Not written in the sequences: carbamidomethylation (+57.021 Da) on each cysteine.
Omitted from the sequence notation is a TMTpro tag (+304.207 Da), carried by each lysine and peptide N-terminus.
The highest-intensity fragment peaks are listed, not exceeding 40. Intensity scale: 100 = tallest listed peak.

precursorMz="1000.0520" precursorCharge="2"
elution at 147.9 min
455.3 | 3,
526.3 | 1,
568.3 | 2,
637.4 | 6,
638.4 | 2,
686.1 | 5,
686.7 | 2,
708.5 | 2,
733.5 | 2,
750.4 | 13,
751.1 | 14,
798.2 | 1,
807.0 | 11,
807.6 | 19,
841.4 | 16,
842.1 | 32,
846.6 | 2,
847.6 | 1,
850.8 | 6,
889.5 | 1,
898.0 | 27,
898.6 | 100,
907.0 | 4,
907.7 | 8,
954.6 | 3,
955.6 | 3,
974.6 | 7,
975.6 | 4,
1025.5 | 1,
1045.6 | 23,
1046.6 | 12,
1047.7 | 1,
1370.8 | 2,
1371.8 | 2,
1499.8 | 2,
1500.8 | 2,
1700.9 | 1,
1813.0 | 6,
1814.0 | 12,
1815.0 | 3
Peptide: LEGELQAPDLELSLPA
Confidence in the match: 90%
Other candidates: none close
Modified residues: only the fixed ones | Elemental formula: C83[13C]7H148N18[15N]2O30 | Precursor mass error: +2.4 ppm | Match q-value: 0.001 | Source protein: Neuroblast differentiation-associated protein AHNAK (AHNAK, Q09666) | Taxon: Homo sapiens | Specificity: one end was not made by the enzyme | Order taken from the database: L1-E4, P8-L10, L12-L14, P15-A16
Interpreted peaks: 954.6 = y9 | 733.5 = b4 | 846.6 = b5 | 974.6 = b6 | 1045.6 = b7 | 1370.8 = b10 | 1499.8 = b11 | 1813.0 = b14 | 847.6 = b5 iso1 | 975.6 = b6 iso1 | 1046.6 = b7 iso1 | 1371.8 = b10 iso1 | 1500.8 = b11 iso1

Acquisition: Biological source: Homo sapiens. Cleavage enzyme: trypsin. Which instrument and fragmentation? Orbitrap Fusion and CID. Fragments were measured at unit resolution, so match them within 0.5 m/z.